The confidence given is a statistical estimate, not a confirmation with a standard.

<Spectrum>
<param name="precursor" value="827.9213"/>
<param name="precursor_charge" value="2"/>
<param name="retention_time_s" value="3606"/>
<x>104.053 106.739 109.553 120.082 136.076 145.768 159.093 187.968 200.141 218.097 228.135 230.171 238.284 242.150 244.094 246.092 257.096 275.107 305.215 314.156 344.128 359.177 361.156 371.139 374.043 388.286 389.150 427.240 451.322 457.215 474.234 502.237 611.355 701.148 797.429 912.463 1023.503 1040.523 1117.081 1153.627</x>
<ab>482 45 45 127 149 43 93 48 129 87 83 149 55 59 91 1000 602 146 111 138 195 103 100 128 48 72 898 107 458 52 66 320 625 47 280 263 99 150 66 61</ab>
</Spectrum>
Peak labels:
451.322 y1
611.355 y2
797.429 y3
912.463 y4
1040.523 y5
275.107 b2
389.150 b3
502.237 b4
1023.503 y5-NH3
257.096 b2-H2O
371.139 b3-H2O
361.156 a3
200.141 int. NL-CO
218.097 int. MN-CO
228.135 int. NL
242.150 int. LQ
244.094 int. QD
246.092 int. MN
359.177 int. MNL
104.053 imm. M
159.093 imm. W
305.215 whole tag
Proposed peptide: [+42.0106]-TMNLLQDWC[+57.0215]K[+304.2071], 0.99
PTMs: acetylation on the N-terminus, carbamidomethylation on C9 and a TMTpro tag on K10
Calculated mass: 1653.8179 Da
Precursor mass error: +6.1 ppm
Cleavages seen: 8 of 9
Taxon: Mus musculus
Measured neutral mass: 1653.828 Da
Residues the ladder does not order: T1-M2

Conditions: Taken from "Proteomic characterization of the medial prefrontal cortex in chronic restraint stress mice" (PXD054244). The material is from Mus musculus. Sample conditions: material: medial prefrontal cortex. Protease used: trypsin. Instrument used: Orbitrap Fusion Lumos.